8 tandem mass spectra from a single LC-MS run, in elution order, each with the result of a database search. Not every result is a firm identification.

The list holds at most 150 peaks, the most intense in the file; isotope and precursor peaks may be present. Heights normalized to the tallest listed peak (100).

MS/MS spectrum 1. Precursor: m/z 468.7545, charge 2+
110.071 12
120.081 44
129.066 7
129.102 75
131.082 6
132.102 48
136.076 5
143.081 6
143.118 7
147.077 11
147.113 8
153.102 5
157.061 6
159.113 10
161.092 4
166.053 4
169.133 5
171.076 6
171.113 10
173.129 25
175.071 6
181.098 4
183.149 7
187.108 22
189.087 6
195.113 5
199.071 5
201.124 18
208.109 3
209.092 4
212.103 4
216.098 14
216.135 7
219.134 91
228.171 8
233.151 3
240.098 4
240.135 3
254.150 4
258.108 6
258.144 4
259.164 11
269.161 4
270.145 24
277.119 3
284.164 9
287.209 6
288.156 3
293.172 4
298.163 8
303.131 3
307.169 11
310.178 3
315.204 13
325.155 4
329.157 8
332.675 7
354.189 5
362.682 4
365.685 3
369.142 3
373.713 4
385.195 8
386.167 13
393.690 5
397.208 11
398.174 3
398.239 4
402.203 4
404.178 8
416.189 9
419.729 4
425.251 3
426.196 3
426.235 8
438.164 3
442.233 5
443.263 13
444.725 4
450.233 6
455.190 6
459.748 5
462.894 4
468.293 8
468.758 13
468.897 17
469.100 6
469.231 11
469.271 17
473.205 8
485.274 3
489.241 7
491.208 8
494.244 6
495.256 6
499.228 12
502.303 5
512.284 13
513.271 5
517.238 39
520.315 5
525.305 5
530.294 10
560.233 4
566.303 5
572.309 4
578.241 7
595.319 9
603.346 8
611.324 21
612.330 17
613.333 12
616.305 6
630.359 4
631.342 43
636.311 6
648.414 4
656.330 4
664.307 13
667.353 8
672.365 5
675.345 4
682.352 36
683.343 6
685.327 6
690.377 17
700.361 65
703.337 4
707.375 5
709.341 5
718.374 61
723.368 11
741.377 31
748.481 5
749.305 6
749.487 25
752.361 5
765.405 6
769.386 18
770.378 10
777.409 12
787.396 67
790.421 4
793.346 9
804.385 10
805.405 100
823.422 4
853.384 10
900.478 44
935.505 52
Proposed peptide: KVSQSTSSL
Reliability: near certain, 99%
Monoisotopic mass: 935.4924 Da; Bonds covered: 7 of 8; Source protein: Patatin-like phospholipase domain-containing protein 6 (PNPLA6, Q8IY17); Position in protein: 114-122; Observed mass: 935.494 Da; Order not shown by the fragments: K1-V2
Marked peaks: 132.102 (y1), 219.134 (y2), 494.244 (y5), 709.341 (y7), 228.171 (b2), 315.204 (b3), 443.263 (b4), 530.294 (b5), 631.342 (b6), 718.374 (b7), 805.405 (b8), 201.124 (y2-H2O), 288.156 (y3-H2O), 425.251 (b4-H2O), 426.235 (b4-NH3), 512.284 (b5-H2O), 513.271 (b5-NH3), 307.169 (b6-H2O^2), 700.361 (b7-H2O), 787.396 (b8-H2O), 287.209 (a3), 502.303 (a5), 603.346 (a6), 690.377 (a7), 777.409 (a8), 459.748 (p-H2O^2), 303.131 (SQS internal), 404.178 (SQST internal)
Probably co-isolated: RGDSTFESKSYK/3 at m/z 468.90, with 147.113 (y1), 310.178 (y2), 329.157 (b3), 397.208 (y3), 416.189 (b4), 517.238 (b5), 525.305 (y4), 664.307 (b6), 741.377 (y6), 793.346 (b7)

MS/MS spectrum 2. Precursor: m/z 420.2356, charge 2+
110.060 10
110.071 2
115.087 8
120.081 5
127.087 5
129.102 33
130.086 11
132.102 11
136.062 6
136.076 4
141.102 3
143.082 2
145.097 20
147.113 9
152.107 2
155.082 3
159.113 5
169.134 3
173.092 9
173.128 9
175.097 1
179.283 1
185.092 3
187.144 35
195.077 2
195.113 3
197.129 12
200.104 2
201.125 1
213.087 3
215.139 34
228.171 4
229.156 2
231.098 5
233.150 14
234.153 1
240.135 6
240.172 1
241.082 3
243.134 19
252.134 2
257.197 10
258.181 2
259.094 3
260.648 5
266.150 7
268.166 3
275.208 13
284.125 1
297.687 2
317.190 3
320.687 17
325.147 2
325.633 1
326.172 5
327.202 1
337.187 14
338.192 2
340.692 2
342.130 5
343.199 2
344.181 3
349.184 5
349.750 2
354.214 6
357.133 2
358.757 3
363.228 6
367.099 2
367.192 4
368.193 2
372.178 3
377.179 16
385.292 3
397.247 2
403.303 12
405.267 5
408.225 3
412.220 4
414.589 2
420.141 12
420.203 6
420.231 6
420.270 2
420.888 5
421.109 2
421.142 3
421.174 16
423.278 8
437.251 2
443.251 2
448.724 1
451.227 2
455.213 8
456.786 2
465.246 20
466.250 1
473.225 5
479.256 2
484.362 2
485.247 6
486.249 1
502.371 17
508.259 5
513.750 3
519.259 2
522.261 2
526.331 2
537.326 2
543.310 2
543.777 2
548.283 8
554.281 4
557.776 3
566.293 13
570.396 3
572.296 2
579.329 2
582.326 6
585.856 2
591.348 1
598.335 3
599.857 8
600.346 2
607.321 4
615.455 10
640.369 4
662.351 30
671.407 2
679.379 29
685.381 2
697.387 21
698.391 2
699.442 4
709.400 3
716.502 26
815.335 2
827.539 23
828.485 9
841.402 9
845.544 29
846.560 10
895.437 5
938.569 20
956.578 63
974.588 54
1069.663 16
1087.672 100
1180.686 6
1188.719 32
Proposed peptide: AAPPAAQTL
Reliability: likely, 80%
Close rivals: PPAAQTLAA - long shot, 10%
More than one peptide fits the precursor and some of the fragments.
Observed mass: 838.457 Da
Marked peaks (best match): 132.102 (y1), 233.150 (y2), 697.387 (y7), 143.082 (b2), 240.135 (b3), 337.187 (b4), 408.225 (b5), 607.321 (b7), 215.139 (y2-H2O), 343.199 (y3-H2O), 344.181 (y3-NH3), 582.326 (y6-H2O), 679.379 (y7-H2O), 115.087 (a2), 579.329 (a7), 234.153 (y2 13C), 338.192 (b4 13C), 698.391 (y7 13C)
Probably co-isolated: ATLEETLVKKK/3 at m/z 420.59, with 147.113 (y1), 173.092 (b2), 275.208 (y2), 403.303 (y3), 502.371 (y4), 615.455 (y5), 716.502 (y6), 845.544 (y7), 974.588 (y8), 1087.672 (y9), 1188.719 (y10)

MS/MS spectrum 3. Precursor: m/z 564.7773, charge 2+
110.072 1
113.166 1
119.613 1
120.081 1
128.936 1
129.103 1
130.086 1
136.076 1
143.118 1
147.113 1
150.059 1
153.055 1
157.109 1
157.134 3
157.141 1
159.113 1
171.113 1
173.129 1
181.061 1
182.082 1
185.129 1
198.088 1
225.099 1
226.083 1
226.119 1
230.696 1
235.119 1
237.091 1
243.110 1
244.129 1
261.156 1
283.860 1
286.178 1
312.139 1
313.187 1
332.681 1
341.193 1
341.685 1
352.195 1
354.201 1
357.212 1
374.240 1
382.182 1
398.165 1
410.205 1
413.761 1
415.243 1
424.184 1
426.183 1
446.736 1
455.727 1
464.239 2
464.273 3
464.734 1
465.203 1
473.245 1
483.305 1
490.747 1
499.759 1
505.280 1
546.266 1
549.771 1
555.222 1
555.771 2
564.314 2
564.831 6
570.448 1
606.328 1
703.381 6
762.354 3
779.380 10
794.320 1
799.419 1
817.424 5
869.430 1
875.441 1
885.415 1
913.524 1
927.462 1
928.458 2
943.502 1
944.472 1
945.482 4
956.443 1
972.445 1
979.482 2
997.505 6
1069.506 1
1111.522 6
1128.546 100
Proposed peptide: RSYRTDISM
Reliability: very likely, 90%
Monoisotopic mass: 1127.5393 Da; Bonds covered: 6 of 8; Source protein: Polymeric immunoglobulin receptor (PIGR, P01833); Position in protein: 675-683; Observed mass: 1127.540 Da; Order not shown by the fragments: Y3-T5
Marked peaks: 150.059 (y1), 237.091 (y2), 465.203 (y4), 885.415 (y7), 972.445 (y8), 332.681 (b5^2), 779.380 (b6), 446.736 (b7^2), 979.482 (b8), 762.354 (b6-NH3), 875.441 (b7-NH3), 555.771 (p-H2O^2), 1128.546 (p), 136.076 (imm Y)
Probably co-isolated: AIQNPTMINK/2 at m/z 565.31, with 147.113 (y1), 185.129 (b2), 261.156 (y2), 313.187 (b3), 374.240 (y3), 505.280 (y4), 606.328 (y5), 703.381 (y6), 817.424 (y7), 945.482 (y8)

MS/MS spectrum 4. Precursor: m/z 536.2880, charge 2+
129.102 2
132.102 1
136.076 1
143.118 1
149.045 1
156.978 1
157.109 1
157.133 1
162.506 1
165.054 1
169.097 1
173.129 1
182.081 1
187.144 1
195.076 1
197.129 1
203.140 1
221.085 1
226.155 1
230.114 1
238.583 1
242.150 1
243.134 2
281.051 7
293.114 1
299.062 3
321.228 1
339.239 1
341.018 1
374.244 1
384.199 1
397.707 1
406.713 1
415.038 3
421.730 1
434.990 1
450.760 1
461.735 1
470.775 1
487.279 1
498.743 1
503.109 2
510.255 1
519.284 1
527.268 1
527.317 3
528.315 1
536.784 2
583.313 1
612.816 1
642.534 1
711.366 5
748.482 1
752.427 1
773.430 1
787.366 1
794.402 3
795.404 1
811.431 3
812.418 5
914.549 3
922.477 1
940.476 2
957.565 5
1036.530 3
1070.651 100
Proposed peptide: KPLEDQTQL
Reliability: very likely, 90%
Monoisotopic mass: 1070.5608 Da; Bonds covered: 6 of 8; Source protein: Gamma-interferon-inducible lysosomal thiol reductase (IFI30, P13284); Position in protein: 213-221; Observed mass: 1070.561 Da; Order not shown by the fragments: K1-P2, E4-D5
Marked peaks: 132.102 (y1), 226.155 (b2), 339.239 (b3), 583.313 (b5), 711.366 (b6), 812.418 (b7), 406.713 (b7^2), 940.476 (b8), 242.150 (y2-H2O), 243.134 (y2-NH3), 321.228 (b3-H2O), 794.402 (b7-H2O), 397.707 (b7-H2O^2), 922.477 (b8-H2O), 461.735 (b8-H2O^2), 795.404 (b7-H2O 13C)

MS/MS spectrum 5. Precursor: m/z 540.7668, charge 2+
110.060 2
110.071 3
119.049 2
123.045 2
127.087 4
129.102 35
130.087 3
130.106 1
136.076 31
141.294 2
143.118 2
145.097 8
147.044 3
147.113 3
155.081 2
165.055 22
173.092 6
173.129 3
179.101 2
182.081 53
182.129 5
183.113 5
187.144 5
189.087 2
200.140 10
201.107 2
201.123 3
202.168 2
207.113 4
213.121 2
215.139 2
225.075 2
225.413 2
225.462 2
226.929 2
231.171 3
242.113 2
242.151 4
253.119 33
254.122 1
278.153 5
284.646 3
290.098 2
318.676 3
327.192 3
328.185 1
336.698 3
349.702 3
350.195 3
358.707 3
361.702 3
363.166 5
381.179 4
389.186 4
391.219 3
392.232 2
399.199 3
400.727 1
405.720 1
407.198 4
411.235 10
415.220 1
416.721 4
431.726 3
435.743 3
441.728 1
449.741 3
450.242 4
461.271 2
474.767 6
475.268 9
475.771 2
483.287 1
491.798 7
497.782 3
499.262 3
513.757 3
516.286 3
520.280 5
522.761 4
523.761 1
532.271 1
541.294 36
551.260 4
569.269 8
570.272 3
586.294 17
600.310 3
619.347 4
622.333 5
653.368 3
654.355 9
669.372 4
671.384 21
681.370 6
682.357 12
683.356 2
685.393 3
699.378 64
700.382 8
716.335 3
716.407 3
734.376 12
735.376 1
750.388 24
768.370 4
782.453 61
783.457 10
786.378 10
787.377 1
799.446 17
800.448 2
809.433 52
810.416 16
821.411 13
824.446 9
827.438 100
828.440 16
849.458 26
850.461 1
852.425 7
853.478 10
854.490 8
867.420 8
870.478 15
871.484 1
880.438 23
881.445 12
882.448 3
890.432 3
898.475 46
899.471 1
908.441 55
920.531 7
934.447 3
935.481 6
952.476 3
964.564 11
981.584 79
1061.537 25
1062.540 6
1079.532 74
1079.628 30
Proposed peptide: ATSSDVIEMK
Reliability: very likely, 90%
Monoisotopic mass: 1079.5169 Da; Bonds covered: 8 of 9; Source protein: Exosome RNA helicase MTR4 (MTREX, P42285); Position in protein: 864-873; Observed mass: 1079.519 Da; Order not shown by the fragments: A1-T2
Marked peaks: 147.113 (y1), 278.153 (y2), 407.198 (y3), 520.280 (y4), 619.347 (y5), 734.376 (y6), 821.411 (y7), 908.441 (y8), 173.092 (b2), 129.102 (y1-H2O), 130.087 (y1-NH3), 389.186 (y3-H2O), 890.432 (y8-H2O), 155.081 (b2-H2O), 242.113 (b3-H2O), 145.097 (a2), 130.106 (y1-H2O 13C), 735.376 (y6 13C)

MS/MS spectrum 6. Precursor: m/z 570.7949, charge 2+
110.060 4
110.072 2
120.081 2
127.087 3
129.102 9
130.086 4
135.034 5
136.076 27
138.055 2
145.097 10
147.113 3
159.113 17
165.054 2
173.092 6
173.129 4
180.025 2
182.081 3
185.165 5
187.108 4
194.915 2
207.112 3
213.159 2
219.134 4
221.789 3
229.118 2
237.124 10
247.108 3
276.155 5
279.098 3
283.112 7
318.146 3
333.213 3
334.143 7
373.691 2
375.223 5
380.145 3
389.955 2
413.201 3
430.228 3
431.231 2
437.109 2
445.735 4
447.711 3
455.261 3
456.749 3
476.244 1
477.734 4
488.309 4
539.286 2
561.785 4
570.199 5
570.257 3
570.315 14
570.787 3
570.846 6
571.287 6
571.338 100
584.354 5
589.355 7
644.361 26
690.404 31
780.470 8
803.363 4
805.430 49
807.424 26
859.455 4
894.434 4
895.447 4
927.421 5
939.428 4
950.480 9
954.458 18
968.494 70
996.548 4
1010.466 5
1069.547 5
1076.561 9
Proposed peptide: ATYDTTLVEK
Reliability: near certain, 99%
Monoisotopic mass: 1139.5710 Da; Bonds covered: 9 of 9; Source protein: Protein tyrosine phosphatase type IVA 1 (PTP4A1, Q93096); Position in protein: 51-60; Observed mass: 1139.575 Da; Order not shown by the fragments: none
Marked peaks: 147.113 (y1), 276.155 (y2), 375.223 (y3), 488.309 (y4), 589.355 (y5), 690.404 (y6), 805.430 (y7), 968.494 (y8), 1069.547 (y9), 173.092 (b2), 129.102 (y1-H2O), 130.086 (y1-NH3), 950.480 (y8-H2O), 318.146 (b3-H2O), 145.097 (a2), 561.785 (p-H2O^2), 185.165 (LV-CO internal), 213.159 (LV internal), 229.118 (VE internal), 279.098 (YD internal), 380.145 (TYD internal), 136.076 (imm Y)

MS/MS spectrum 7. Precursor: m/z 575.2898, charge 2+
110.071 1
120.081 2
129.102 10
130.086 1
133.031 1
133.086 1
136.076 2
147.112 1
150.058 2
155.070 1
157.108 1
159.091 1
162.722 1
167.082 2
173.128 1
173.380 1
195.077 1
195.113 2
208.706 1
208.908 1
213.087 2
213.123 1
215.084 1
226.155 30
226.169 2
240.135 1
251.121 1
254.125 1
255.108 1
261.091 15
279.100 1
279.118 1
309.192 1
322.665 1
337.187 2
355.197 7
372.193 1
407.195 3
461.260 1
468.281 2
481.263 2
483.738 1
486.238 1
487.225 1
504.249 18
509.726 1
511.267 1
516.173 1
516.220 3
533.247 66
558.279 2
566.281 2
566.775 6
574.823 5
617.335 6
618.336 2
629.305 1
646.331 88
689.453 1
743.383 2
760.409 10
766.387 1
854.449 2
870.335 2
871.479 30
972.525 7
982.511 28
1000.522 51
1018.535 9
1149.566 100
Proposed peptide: RNFDIPKEM
Reliability: near certain, 99%
Monoisotopic mass: 1148.5648 Da; Bonds covered: 5 of 8; Source protein: Chloride intracellular channel protein 4 (CLIC4, Q9Y696); Position in protein: 206-214; Observed mass: 1148.565 Da; Order not shown by the fragments: R1-D4
Marked peaks: 150.058 (y1), 279.100 (y2), 407.195 (y3), 504.249 (y4), 617.335 (y5), 533.247 (b4), 646.331 (b5), 743.383 (b6), 372.193 (b6^2), 871.479 (b7), 1000.522 (b8), 261.091 (y2-H2O), 486.238 (y4-H2O), 487.225 (y4-NH3), 254.125 (b2-NH3), 516.220 (b4-NH3), 629.305 (b5-NH3), 854.449 (b7-NH3), 982.511 (b8-H2O), 618.336 (a5), 972.525 (a8), 566.281 (p-H2O^2), 566.775 (p-NH3^2), 1149.566 (p), 226.155 (PK internal), 337.187 (PKE-H2O internal), 355.197 (PKE internal), 468.281 (IPKE internal), 120.081 (imm F)

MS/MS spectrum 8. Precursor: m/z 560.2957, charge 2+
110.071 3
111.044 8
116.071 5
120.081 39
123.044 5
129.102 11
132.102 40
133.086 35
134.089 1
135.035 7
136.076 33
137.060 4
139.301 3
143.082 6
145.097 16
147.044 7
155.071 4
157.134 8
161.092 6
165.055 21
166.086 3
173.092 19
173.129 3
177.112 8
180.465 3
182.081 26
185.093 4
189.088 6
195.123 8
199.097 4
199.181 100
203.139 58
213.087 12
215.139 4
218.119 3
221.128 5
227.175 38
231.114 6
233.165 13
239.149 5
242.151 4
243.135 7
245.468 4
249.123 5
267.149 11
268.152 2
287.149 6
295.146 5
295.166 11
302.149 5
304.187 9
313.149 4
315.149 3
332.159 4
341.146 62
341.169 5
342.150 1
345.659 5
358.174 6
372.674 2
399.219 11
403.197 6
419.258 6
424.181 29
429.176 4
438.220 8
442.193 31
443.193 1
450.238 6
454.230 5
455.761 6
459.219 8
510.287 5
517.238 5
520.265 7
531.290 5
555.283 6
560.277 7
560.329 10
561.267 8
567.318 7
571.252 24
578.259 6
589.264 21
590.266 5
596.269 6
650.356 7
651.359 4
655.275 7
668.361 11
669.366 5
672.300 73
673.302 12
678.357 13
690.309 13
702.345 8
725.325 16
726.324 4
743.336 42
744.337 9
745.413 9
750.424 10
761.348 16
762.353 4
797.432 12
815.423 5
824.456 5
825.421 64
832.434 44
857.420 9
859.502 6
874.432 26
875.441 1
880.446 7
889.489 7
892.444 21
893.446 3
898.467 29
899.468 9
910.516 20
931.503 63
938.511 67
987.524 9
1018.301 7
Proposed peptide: STVSRFFLY
Reliability: near certain, 99%
Monoisotopic mass: 1118.5760 Da; Bonds covered: 7 of 8; Source protein: U3 small nucleolar RNA-associated protein 4 homolog (UTP4, Q969X6); Position in protein: 408-416; Observed mass: 1118.577 Da; Order not shown by the fragments: S1-T2
Marked peaks: 182.081 (y1), 295.166 (y2), 745.413 (y5), 832.434 (y6), 931.503 (y7), 189.088 (b2), 531.290 (b5), 678.357 (b6), 825.421 (b7), 938.511 (b8), 161.092 (a2), 797.432 (a7), 910.516 (a8), 120.081 (imm F), 136.076 (imm Y)

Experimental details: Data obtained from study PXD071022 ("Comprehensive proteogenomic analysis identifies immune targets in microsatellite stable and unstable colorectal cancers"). Sample organism: Homo sapiens. No enzymatic digestion preceded the measurement of these peptides. Instrument = Orbitrap Ascend.